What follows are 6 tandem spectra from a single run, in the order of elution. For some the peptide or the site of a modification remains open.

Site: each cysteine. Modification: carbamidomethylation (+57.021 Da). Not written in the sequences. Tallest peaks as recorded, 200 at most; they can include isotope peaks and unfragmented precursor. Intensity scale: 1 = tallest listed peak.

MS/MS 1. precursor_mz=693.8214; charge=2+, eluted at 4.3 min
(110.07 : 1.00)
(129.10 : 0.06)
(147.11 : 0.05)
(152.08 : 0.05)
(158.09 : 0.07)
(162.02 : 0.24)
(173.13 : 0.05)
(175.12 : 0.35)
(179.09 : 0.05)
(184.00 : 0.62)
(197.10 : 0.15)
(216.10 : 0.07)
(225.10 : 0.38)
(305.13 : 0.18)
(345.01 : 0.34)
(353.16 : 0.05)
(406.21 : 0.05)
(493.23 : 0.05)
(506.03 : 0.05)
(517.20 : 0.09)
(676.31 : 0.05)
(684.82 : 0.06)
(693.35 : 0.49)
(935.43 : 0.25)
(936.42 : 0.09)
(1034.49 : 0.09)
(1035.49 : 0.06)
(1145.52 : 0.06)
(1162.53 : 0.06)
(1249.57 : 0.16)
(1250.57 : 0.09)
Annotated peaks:
mz,ion
175.12,y1
493.23,y5
935.43,y9
1034.49,y10
1162.53,y11
1249.57,y12
225.10,b2
353.16,b3
158.09,y1-NH3
1145.52,y11-NH3
197.10,a2
684.82,precursor-H2O^2
216.10,internal-SQ
110.07,H immonium
1035.49,y10 M+1
1250.57,y12 M+1
Candidate: HSQVGQEQSSGSR
Probability correct: 0.99
Close rivals: -

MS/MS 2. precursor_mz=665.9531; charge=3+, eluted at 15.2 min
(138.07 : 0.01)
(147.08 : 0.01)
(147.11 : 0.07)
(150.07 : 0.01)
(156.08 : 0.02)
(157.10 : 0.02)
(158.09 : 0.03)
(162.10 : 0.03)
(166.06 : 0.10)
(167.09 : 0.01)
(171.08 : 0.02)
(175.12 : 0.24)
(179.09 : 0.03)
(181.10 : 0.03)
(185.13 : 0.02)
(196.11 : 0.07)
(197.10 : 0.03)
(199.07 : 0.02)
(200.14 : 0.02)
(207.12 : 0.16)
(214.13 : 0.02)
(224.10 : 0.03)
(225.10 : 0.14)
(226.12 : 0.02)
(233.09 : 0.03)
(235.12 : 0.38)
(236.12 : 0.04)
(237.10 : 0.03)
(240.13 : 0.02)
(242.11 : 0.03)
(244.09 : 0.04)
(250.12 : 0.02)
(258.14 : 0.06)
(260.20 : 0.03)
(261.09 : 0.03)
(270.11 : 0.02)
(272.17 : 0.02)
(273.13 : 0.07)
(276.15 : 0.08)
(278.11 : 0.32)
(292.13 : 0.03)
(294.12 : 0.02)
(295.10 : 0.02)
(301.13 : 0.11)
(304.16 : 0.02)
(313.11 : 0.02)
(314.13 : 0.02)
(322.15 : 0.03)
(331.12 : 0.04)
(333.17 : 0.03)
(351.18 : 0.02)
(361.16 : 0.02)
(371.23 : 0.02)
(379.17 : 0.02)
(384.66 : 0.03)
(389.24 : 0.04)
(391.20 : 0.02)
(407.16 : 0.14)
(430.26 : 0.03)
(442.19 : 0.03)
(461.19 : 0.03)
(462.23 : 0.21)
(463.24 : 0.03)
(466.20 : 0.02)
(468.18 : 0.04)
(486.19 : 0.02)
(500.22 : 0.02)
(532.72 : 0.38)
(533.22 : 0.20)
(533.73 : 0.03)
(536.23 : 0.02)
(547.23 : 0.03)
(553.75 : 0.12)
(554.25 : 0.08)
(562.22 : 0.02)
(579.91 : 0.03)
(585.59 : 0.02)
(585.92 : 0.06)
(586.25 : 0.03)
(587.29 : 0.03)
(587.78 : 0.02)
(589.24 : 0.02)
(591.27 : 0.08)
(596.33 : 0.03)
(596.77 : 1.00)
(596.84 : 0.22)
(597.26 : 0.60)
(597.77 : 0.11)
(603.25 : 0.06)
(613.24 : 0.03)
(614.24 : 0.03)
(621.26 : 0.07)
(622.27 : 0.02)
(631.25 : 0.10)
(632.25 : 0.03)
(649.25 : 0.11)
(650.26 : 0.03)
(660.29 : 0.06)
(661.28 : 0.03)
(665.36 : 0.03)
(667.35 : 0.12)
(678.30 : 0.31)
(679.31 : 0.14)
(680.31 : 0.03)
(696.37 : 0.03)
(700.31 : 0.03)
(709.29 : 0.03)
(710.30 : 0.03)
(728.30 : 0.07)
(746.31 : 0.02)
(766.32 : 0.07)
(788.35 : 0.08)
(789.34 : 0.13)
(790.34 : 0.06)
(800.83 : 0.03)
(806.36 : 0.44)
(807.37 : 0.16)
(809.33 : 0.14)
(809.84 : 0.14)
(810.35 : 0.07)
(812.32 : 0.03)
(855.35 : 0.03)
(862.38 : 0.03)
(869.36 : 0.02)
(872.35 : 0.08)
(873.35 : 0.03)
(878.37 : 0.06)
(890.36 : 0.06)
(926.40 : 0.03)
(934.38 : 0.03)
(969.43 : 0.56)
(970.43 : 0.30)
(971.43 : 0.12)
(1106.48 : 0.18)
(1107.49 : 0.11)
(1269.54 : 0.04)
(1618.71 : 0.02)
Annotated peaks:
mz,ion
175.12,y1
304.16,y2
462.23,y4
591.27,y5
678.30,y6
806.36,y7
969.43,y8
1106.48,y9
553.75,y9^2
1269.54,y10
809.33,y14^2
926.40,y16^2
242.11,b3
379.17,b4
466.20,b5
890.36,b9
158.09,y1-NH3
660.29,y6-H2O
661.28,y6-NH3
788.35,y7-H2O
789.34,y7-NH3
800.83,y14-NH3^2
869.36,y15-NH3^2
224.10,b3-H2O
361.16,b4-H2O
709.29,b8-H2O
872.35,b9-H2O
351.18,a4
322.15,internal-SPH
463.24,y4 M+1
554.25,y9^2 M+1
679.31,y6 M+1
680.31,y6 M+2
790.34,y7-NH3 M+1
807.37,y7 M+1
809.84,y14^2 M+1
810.35,y14^2 M+2
873.35,b9-H2O M+1
970.43,y8 M+1
971.43,y8 M+2
1107.49,y9 M+1
Candidate: GSPHSSSSYHYQSEGTER
Probability correct: 0.99
Close rivals: -

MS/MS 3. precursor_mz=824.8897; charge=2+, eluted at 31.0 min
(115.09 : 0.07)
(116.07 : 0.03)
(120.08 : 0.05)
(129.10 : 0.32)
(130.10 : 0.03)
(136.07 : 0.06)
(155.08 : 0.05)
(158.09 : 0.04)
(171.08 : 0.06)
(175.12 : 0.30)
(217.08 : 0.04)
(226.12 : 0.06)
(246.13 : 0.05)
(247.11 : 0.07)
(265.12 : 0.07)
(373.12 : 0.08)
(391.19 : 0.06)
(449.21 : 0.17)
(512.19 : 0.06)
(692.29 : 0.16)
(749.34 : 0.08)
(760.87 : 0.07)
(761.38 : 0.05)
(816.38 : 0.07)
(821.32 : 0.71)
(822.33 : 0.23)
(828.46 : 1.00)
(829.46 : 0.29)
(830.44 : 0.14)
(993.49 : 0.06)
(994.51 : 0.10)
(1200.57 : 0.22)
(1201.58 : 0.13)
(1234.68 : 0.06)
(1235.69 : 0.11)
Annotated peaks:
mz,ion
175.12,y1
391.19,y3
828.46,y7
1200.57,y10
449.21,b3
821.32,b6
158.09,y1-NH3
265.12,a2
816.38,precursor-NH3^2
217.08,internal-SE
226.12,internal-PQ
373.12,internal-PCD
136.07,Y immonium
822.33,b6 M+1
829.46,y7 M+1
1201.58,y10 M+1
Candidate: EYRPCDPQLVSER
Probability correct: 0.90
Close rivals: -

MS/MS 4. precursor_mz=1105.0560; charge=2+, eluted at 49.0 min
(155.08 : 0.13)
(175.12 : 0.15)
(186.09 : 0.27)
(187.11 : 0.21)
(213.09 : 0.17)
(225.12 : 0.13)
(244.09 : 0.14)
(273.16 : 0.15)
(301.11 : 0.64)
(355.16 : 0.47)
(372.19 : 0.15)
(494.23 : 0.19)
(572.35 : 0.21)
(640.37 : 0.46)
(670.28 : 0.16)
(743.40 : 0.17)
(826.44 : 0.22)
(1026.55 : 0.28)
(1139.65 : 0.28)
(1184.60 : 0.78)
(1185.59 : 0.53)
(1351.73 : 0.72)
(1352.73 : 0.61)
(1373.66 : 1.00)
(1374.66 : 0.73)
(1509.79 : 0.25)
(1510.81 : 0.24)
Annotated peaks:
mz,ion
640.37,y6
826.44,y8
1026.55,y10
1139.65,y11
1351.73,y13
1509.79,y15
186.09,b3
301.11,b4
187.11,internal-VS
213.09,internal-PD
244.09,internal-GAD
1352.73,y13 M+1
Candidate: GGADVSGGVSAPDISLGEGHLSVK
Probability correct: 0.90
Close rivals: -

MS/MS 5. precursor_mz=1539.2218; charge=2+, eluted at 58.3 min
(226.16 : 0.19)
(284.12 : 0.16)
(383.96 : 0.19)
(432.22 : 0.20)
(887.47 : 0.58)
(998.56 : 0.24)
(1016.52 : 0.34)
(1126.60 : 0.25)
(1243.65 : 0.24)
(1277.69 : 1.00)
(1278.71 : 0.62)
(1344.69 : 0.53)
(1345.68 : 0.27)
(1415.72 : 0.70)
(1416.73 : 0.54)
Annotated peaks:
mz,ion
887.47,y8
1016.52,y9
1243.65,y11
1344.69,y12
Candidate: EAM[+15.9949]CPGVSGEDSSLLLATQVEGQATNLQR
Probability correct: 0.60
Close rivals: -

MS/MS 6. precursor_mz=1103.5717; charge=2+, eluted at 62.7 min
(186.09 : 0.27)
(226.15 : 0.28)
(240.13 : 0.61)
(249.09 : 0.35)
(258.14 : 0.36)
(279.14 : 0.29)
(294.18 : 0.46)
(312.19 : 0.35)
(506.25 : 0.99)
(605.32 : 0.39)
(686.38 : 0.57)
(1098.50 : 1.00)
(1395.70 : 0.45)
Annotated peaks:
mz,ion
506.25,y4
605.32,y5
1098.50,y9
1395.70,y12
186.09,b2
258.14,y2-H2O
226.15,internal-KP
294.18,internal-PTL-H2O
312.19,internal-PTL
Candidate: GQKPTLWALLNSEYVTEEK
Probability correct: 0.90
Close rivals: -

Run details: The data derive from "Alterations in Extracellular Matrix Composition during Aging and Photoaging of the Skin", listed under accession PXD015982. Organism(s): Homo sapiens. The study examines how intrinsic aging and photoaging change the proteomic composition of the human dermal extracellular matrix. Skin from six donors in two groups (likely young and aged) was sampled at the hip, the inner arm (sun-protected) and the forearm (sun-exposed). Each sample was split into sequential cellular, soluble ECM and insoluble ECM fractions, which were analysed separately. Sample conditions: material: skin, inner arm (sun-protected). The enzyme used for digestion was trypsin. Acquired on LTQ Orbitrap Velos.